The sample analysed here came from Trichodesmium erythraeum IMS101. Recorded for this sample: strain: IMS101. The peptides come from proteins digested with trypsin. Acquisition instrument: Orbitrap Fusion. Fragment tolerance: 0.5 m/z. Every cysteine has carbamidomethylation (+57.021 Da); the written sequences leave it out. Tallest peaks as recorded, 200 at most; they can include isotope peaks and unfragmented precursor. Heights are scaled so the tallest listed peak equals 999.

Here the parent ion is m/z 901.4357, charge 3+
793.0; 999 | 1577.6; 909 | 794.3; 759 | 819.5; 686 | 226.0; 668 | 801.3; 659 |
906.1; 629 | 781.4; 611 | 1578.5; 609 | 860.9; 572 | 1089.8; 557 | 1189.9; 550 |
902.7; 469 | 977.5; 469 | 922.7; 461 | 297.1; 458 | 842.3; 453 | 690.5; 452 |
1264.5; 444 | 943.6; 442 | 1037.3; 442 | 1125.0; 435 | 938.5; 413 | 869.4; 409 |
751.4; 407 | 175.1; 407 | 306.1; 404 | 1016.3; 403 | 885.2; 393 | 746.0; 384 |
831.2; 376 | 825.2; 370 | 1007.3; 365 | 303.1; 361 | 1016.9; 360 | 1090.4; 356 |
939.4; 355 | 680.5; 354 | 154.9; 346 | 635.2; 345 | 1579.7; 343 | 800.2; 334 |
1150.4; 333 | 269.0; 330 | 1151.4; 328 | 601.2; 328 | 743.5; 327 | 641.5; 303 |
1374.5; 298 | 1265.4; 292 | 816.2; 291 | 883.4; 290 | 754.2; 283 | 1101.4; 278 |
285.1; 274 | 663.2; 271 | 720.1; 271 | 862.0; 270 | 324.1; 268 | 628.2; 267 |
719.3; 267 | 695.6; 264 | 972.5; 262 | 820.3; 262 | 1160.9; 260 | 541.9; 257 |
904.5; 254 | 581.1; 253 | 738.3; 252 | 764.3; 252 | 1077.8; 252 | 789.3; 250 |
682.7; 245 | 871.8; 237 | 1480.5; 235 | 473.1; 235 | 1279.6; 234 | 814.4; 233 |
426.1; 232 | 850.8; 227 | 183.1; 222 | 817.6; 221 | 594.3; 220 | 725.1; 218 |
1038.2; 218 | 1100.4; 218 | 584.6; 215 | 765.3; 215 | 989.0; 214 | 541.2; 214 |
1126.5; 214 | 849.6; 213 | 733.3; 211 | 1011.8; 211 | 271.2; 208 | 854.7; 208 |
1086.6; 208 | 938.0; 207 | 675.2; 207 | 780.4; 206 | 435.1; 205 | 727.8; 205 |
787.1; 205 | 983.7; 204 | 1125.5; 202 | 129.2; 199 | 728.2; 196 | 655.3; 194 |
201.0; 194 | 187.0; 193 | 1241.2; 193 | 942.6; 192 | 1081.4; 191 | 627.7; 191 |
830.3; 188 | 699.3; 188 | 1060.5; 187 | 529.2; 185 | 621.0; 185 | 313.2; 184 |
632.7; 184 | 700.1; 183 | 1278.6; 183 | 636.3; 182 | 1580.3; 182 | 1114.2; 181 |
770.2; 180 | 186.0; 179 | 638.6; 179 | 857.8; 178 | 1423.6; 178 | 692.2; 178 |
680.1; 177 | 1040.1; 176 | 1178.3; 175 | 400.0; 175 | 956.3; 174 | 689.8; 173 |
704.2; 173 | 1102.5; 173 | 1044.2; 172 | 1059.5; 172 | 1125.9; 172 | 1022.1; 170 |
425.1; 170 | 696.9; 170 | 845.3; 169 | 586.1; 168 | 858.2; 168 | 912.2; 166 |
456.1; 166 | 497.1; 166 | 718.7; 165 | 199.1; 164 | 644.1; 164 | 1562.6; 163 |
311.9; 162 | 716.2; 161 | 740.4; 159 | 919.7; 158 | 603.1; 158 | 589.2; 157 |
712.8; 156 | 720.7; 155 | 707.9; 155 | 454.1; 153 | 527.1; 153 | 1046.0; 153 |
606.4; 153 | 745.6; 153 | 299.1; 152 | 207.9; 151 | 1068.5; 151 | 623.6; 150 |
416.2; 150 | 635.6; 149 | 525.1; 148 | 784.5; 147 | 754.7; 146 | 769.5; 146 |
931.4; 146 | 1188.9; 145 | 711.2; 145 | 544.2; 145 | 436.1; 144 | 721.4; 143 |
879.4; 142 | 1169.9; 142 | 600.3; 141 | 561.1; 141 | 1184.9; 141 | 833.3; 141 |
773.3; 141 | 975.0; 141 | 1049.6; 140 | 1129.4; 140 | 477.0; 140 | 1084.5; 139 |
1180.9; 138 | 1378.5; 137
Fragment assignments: 1577.6 [y13+]; 1578.5 [y13+ M+1]; 1089.8 [y19++]; 690.5 [y11++]; 1264.5 [b24++]; 1037.3 [y8+]; 1125.0 [y20++]; 175.1 [y1+]; 306.1 [y2+]; 1016.3 [y18++]; 635.2 [y5+]; 1150.4 [y9+]; 764.3 [y6+]; 1038.2 [y8+ M+1]; 435.1 [y3+]; 830.3 [b9+]; 1278.6 [y10+]
Assignment: LDPGAAFGTGTHPTTQLCLESLEMR (very high)
PTMs: only the fixed ones; Precursor error: +0.5 ppm; Intensity explained: 13%; Bond coverage: 14 of 24; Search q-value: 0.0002; Organism: Trichodesmium erythraeum; Neutral mass: 2701.285 Da; Order taken from the database: L1-A5, G8-T9, G10-H12, P13-T14, C18-L19, S21-L22